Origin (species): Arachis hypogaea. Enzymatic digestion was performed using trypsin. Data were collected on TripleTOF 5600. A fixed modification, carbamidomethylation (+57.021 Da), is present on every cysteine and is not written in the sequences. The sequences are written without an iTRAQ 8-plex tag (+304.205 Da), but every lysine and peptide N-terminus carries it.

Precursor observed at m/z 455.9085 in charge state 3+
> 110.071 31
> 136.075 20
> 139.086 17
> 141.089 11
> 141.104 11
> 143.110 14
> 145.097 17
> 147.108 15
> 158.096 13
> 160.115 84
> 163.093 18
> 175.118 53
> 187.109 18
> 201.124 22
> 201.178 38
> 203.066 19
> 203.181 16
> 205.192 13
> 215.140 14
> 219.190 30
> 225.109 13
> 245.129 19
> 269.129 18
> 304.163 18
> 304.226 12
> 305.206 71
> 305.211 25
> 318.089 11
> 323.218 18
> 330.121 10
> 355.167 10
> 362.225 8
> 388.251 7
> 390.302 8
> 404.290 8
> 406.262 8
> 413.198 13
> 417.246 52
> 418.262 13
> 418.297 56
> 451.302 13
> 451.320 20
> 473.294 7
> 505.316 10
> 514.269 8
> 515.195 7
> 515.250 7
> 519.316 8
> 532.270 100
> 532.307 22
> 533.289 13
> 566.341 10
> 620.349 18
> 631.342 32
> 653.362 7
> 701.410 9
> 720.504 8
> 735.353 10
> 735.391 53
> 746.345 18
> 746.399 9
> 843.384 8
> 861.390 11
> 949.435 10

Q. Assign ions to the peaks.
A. 175.118 y_1, 304.163 y_2, 417.246 y_3, 532.270 y_4, 631.342 y_5, 861.390 y_7, 418.297 b_1, 620.349 b_3, 735.391 b_4, 514.269 y_4-H2O, 515.250 y_4-NH3, 843.384 y_7-H2O, 390.302 a_1, 305.211 cleaved tag

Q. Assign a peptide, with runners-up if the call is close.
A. LSDDVDLER (confidence 0.99)

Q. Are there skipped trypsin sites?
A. It has none.

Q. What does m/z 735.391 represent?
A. Identity of m/z 735.391: b_4 - the first 4 residues (LSDD), charge 1+.

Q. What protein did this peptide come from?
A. Cell division cycle protein 48 (Ahy_A08g039356, A0A445BWH0), residues 394 to 402.

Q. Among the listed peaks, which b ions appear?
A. b1, b3 and b4.